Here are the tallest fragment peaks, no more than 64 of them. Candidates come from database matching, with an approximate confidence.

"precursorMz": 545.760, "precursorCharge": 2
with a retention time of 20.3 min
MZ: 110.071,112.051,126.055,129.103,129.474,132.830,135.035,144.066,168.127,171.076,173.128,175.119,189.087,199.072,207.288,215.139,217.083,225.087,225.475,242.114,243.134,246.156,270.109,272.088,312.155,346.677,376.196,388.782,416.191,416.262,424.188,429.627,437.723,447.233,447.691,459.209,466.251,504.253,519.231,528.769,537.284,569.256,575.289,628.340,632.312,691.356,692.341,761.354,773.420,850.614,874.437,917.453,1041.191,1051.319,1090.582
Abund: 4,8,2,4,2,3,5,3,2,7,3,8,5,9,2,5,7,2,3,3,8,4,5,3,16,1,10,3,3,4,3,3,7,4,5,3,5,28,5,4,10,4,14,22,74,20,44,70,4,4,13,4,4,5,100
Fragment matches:
632.31,y_8
761.35,y_9
504.25,y_6
312.16,b_3-H2O
575.29,y_7
874.44,y_10
376.20,y_4
199.07,b_2-H2O
243.13,IE internal
175.12,y_1
217.08,b_2
437.72,y_10²⁺
215.14,TI internal
189.09,a_2
447.23,y_5
569.26,b_6-H2O
459.21,b_4
Proposed peptide: DTIEGAGASGGR
Reliability: high, 99%
Modifications: none
Theoretical neutral mass: 1089.5051 Da
Explained intensity: 47%
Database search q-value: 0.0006
From protein: DNA repair protein RAD51 homolog 4 (RAD51D, O75771)
Observed mass: 1089.505 Da

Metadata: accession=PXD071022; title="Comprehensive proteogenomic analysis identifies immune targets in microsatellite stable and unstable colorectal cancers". The origin of the sample is Homo sapiens. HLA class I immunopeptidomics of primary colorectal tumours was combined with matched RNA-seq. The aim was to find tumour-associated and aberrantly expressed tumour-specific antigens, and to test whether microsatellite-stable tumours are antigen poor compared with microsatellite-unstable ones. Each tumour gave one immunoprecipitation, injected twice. Sample details: material: primary tumor tissue (colon); clinical group: colorectal adenocarcinoma; extract: HLA class I peptides (W6/32 immunoprecipitation). Enzyme field: none; sample not digested. The data come from Orbitrap Ascend.